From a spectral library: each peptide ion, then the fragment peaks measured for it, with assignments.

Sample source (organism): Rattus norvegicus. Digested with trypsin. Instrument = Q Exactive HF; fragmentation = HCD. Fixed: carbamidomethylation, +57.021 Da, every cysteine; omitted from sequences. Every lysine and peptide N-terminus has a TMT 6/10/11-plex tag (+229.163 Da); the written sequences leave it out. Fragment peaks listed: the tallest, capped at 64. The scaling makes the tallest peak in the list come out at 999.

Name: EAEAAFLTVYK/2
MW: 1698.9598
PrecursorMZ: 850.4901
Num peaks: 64
101.072 79
110.072 210
120.081 236 immonium F
133.043 64
136.076 262 immonium Y
159.091 88
175.119 201
183.150 156
211.144 91
230.171 999 intact tag
248.181 282
282.109 340
325.188 66
331.218 103 a1
340.188 82
343.255 77
359.213 313 b1
376.276 886 y1
381.177 195
430.249 132 b2
433.299 96
473.334 65
505.322 119
531.297 80 a3
539.340 437 y2
548.326 164
559.295 369 b3
580.367 100
604.394 81
630.330 283 b4
638.409 180 y3
649.377 123
699.370 68
701.369 372 b5
703.368 109
739.459 293 y4
756.427 66
793.456 68
797.448 72
812.435 106
822.456 82
828.456 92
841.483 185 prec-H2O^2
848.438 307 b6
852.547 184 y5
941.481 111
961.522 240 b7
999.618 158 y6
1044.553 93 b8-H2O
1062.575 137 b8
1070.651 136 y7
1120.622 234
1141.688 151 y8
1143.627 122 b9-H2O
1151.611 78
1196.615 100
1270.722 70 y9
1324.706 71 b10
1341.764 132 y10
1342.747 89
1470.800 64
1541.857 147
1542.842 264
1546.837 66
Confidence: confident

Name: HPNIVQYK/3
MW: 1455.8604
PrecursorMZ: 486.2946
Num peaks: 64
101.071 274 immonium Q
110.072 202 immonium H
136.076 147 immonium Y
175.119 273
199.180 111
212.103 132
230.170 782 intact tag
248.181 161
248.639 106
249.131 147
257.152 133
257.644 92
262.637 147
266.159 164
271.150 364
275.668 196
279.663 161
280.156 171
289.666 871 b3^2
301.208 249
318.124 128
323.698 85
325.193 104
332.211 281
335.188 86
344.216 207
346.208 329 b4^2
367.230 382 b1
376.276 647 y1
400.276 368
430.255 101
432.167 174
434.587 99
449.193 539
458.256 390
466.612 96
471.947 176
473.330 430
480.619 101 prec-NH3^3
499.345 120
531.310 79
539.340 374 y2
541.292 161
559.305 293
562.277 911
572.399 419
576.332 116
578.326 199 b3
616.351 193
650.373 224 y3-NH3
651.380 318
659.370 128
667.398 368 y3
671.467 97
675.362 999
683.373 132
687.364 759
691.412 106 b4
718.440 114
766.470 112 y4
774.431 540
786.434 282
813.544 98
814.544 204
Confidence: confident

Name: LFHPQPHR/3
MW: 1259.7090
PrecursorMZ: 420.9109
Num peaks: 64
110.072 935 immonium H
112.087 117 immonium R-NH3
115.087 188
116.071 81
120.081 103 immonium F
136.076 170
156.077 439
158.093 141 y1-NH3
173.150 68
175.119 802 y1
175.155 78
176.160 71
198.124 96
207.125 97
217.566 138
226.119 189
230.170 979 intact tag
235.119 404
248.181 348
253.130 453
312.178 95 y2
317.676 127 y5^2
338.183 295
343.254 250 b1
349.244 349
367.230 110
376.276 298
377.238 848
409.231 583 y3
410.226 100
411.740 150
425.261 70
427.255 104
430.287 104
463.253 233
470.296 87
471.306 132
473.333 139
490.323 449 b2
499.307 136
513.337 89
517.320 474
522.316 145
537.281 71
550.849 148
551.349 323
552.862 121
553.272 73
553.806 65
554.302 76
560.361 247
565.277 82
570.345 153
588.356 999
595.320 164
599.387 136 a3
627.383 226 b3
634.341 223 y5
652.317 73
666.360 244
667.359 503
684.364 81
685.416 78
686.407 70
Confidence: confident